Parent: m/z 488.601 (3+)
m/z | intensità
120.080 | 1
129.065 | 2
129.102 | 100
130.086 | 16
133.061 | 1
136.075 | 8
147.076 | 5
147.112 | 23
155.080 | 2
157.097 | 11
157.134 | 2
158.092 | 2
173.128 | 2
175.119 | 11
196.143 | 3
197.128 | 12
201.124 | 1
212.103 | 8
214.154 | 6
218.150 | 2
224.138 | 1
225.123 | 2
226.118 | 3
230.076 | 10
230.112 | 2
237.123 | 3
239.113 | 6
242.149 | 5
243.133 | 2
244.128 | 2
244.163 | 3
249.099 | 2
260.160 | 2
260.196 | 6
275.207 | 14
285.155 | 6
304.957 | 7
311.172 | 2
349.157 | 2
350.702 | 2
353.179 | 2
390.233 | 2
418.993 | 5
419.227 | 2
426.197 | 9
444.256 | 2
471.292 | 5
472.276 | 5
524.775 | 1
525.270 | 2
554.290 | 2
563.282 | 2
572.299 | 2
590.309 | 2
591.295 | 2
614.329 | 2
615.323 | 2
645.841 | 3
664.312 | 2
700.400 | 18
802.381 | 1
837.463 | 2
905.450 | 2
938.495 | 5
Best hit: GVQLQTHPNVDKK [99%]
PTMs: none | Molecular formula: C63H106N20O20 | Calculated mass: 1462.7892 Da | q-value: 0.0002 | Source protein: Coatomer subunit delta (Arcn1, Q5XJY5) | Protein positions: 324-336 | Protein's organism: Mus musculus | Measured neutral mass: 1462.781 Da
Marked peaks:
129.10 → a_2
130.09 → y_1-NH3
147.11 → y_1
157.10 → b_2
212.10 → int PN
214.15 → int QL-CO
230.11 → int QT
239.11 → int TH
242.15 → int QL
244.13 → int DK
275.21 → y_2
285.16 → b_3
311.17 → int PNV
350.70 → y_6++
390.23 → y_3
419.23 → y_7++
426.20 → int PNVD
471.29 → y_4-H2O
472.28 → y_4-NH3
524.78 → y_9-H2O++
525.27 → y_9-NH3++
554.29 → int PNVDK
645.84 → y_11-NH3++
700.40 → y_6
837.46 → y_7
938.50 → y_8

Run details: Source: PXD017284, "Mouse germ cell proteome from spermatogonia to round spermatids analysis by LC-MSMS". The sample originates from Mus musculus. Recorded for this sample: material: male germ cells; fraction: fraction 3. Enzymatic digestion was performed using trypsin. The fragmentation method was HCD, and the measurements were made on Q Exactive HF.